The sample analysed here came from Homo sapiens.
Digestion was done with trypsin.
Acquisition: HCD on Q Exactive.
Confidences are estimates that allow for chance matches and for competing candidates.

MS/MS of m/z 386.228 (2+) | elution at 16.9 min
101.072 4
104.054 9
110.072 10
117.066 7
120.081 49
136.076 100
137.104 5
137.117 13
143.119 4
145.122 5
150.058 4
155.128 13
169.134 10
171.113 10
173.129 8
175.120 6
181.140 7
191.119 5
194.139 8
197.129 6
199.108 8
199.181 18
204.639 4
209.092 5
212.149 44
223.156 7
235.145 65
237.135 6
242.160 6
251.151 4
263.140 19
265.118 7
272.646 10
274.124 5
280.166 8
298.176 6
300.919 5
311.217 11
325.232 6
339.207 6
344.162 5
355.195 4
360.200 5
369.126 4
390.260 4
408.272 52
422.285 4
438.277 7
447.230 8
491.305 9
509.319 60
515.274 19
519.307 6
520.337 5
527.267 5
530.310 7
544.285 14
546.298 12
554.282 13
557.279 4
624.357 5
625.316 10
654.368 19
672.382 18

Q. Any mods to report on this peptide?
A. Yes, this peptide carries a heavy SILAC label on K7.

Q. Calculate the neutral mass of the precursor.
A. (m/z − 1.00728) × 2 = 770.441 Da.

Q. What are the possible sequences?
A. VYTPVGK[+8.0142] (confidence 99%)

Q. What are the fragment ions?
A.
- immonium Y, 136.076
- y1-H2O, 137.117
- y1, 155.128
- PV-CO internal, 169.134
- TP-CO internal, 171.113
- y2-H2O, 194.139
- PV internal, 197.129
- TP internal, 199.108
- y4 2+, 204.639
- y2, 212.149
- a2, 235.145
- b2, 263.140
- YT internal, 265.118
- TPV-H2O internal, 280.166
- TPV internal, 298.176
- y3, 311.217
- y4-H2O, 390.260
- y4, 408.272
- y5-H2O, 491.305
- y5, 509.319
- y6-H2O, 654.368
- y6, 672.382

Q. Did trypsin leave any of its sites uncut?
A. There are none.